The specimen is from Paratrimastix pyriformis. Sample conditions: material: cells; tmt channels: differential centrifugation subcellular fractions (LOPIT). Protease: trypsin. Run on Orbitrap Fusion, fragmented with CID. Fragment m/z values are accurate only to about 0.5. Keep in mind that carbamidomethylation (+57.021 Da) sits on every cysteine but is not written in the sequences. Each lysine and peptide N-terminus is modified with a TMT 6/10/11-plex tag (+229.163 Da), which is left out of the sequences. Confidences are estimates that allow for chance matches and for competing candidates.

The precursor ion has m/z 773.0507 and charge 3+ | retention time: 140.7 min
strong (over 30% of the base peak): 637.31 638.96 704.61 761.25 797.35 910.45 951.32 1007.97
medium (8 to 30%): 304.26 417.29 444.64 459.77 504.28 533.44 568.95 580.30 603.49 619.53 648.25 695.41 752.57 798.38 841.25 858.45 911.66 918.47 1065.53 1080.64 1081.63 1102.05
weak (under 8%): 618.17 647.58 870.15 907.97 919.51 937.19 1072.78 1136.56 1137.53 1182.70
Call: DTTGAGDAFATGLICGYLER
ID confidence: 99%
Precursor mass error: +1.9 ppm
Explained intensity: 82%
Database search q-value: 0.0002
From protein: Carbohydrate kinase family protein (PAPYR_4994, A0ABQ8UK58)
Residues: 269-288
Order not shown by the fragments: D1-A8, E19-R20
Identified fragments:
  304.26 y2
  417.29 y3
  459.77 b8(2+)
  533.44 b9(2+)
  568.95 b10(2+)
  580.30 y4
  619.53 b11(2+)
  637.31 y5
  638.96 b12-H2O(2+)
  648.25 b12(2+)
  695.41 b13-H2O(2+)
  704.61 b13(2+)
  761.25 b14(2+)
  797.35 y6
  798.38 y6+i
  841.25 b15(2+)
  910.45 y7
  918.47 b8
  919.51 b8+i
  951.32 b17(2+)
  1007.97 b18(2+)
  1065.53 b9
  1080.64 y9
  1081.63 y9+i
  1136.56 b10
  1137.53 b10+i